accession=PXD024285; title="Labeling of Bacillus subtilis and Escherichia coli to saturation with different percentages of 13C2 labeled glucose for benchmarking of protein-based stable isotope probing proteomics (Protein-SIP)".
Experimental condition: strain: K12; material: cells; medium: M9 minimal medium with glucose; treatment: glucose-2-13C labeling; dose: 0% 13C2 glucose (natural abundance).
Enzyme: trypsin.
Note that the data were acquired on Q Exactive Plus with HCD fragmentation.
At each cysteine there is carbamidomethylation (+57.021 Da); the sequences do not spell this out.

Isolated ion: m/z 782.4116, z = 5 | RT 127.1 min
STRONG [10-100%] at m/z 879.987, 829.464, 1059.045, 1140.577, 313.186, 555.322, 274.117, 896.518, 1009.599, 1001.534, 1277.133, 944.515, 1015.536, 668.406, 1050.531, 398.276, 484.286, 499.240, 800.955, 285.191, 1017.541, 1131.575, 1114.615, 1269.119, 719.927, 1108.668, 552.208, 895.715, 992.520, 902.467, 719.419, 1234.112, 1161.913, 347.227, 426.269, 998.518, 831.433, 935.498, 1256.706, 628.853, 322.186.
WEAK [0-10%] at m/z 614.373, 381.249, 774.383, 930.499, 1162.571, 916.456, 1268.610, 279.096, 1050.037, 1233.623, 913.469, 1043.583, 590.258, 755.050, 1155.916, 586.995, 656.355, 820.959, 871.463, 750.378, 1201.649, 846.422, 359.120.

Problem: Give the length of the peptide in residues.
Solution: 35 amino acid residues.

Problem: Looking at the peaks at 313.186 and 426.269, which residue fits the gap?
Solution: The spacing comes out at 113.083. That corresponds to leucine or isoleucine (L/I), residue mass 113.084.

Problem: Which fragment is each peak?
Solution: 274.117 internal SW, 279.096 internal YD, 285.191 a4, 313.186 b4, 322.186 internal IAH, 347.227 y3, 359.120 internal DNE, 398.276 a5, 426.269 b5, 484.286 y4, 552.208 internal SWYD, 555.322 y5, 586.995 y16³⁺, 628.853 b12²⁺, 668.406 y6, 719.419 y13²⁺, 719.927 y13²⁺ iso1, 800.955 y14²⁺, 820.959 y15-NH3²⁺, 829.464 y15²⁺, 871.463 y16-NH3²⁺, 879.987 y16²⁺, 896.518 y8, 916.456 b9, 935.498 y17-H2O²⁺, 944.515 y17²⁺, 992.520 y18-H2O²⁺, 1001.534 y18²⁺, 1009.599 y9, 1050.037 y19-H2O²⁺, 1050.531 y19-NH3²⁺, 1059.045 y19²⁺, 1108.668 y10, 1131.575 y20-H2O²⁺, 1140.577 y20²⁺, 1233.623 y21²⁺, 1256.706 b12, 1268.610 y22-NH3²⁺, 1269.119 y22-NH3²⁺ iso1, 1277.133 y22²⁺

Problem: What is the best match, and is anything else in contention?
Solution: AGIALNDNFVKLVSWYDNETGYSNKVLDLIAHISK, very strong